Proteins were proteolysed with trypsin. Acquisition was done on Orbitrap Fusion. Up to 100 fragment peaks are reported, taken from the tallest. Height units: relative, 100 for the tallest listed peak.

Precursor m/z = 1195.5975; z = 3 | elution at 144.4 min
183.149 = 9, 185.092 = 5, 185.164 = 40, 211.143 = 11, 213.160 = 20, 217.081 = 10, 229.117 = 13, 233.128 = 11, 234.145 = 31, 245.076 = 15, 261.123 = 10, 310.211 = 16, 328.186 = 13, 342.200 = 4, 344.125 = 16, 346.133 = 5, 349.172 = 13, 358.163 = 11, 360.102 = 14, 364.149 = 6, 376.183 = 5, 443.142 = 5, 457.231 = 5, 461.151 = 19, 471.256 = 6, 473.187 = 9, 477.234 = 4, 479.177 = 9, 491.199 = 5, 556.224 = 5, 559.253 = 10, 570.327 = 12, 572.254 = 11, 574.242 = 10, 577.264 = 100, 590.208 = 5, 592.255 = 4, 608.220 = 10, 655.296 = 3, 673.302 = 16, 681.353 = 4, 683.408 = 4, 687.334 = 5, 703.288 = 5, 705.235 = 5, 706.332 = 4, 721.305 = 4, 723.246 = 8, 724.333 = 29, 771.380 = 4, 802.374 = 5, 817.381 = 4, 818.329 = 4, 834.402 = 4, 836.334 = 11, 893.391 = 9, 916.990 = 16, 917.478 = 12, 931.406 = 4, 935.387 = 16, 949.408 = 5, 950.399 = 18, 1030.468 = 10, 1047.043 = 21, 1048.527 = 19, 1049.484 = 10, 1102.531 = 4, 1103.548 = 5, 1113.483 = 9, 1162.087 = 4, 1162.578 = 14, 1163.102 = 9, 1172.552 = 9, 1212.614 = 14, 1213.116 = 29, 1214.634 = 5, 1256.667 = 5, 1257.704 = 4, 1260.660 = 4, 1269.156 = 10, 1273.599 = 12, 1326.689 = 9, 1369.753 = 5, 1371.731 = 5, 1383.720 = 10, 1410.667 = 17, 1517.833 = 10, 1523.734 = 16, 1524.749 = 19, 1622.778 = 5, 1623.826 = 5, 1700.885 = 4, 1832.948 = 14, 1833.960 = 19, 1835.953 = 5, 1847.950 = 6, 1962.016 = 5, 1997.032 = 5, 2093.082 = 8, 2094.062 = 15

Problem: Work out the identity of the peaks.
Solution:
- int PL-CO, 183.149
- a2, 185.164
- int PL, 211.143
- b2, 213.160
- int DT, 217.081
- int ID, 229.117
- int PY-CO, 233.128
- y2, 234.145
- int DE, 245.076
- int PY, 261.123
- int PLV, 310.211
- b3, 328.186
- int DLI, 342.200
- int PMD, 344.125
- y3, 349.172
- int IDE, 358.163
- int DED, 360.102
- int DTF, 364.149
- b4, 457.231
- int DEDT, 461.151
- int PYPL, 471.256
- int IDED, 473.187
- int TFDL, 477.234
- int DTFD, 479.177
- int FPMD, 491.199
- y5-H2O, 559.253
- int PYPLV, 570.327
- b5, 572.254
- y5, 577.264
- b6-H2O, 655.296
- b6, 673.302
- int PYPLVL, 683.408
- y6-H2O, 706.332
- y6, 724.333
- b7-H2O, 802.374
- y16++, 916.990
- b8, 935.387
- b9-H2O, 1030.468
- y18++, 1047.043
- y20++, 1162.087
- y30+++, 1162.578
- y10, 1172.552
- y21++, 1212.614
- y21++ M+1, 1213.116
- y22++, 1269.156
- y11, 1273.599
- y12, 1410.667
- y13, 1523.734
- y13 M+1, 1524.749
- y16, 1832.948
- y16 M+1, 1833.960
- y18, 2093.082

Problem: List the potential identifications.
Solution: VIDEDTFDLITTEPYPLVLHTATYIFPMDSK, probability 0.99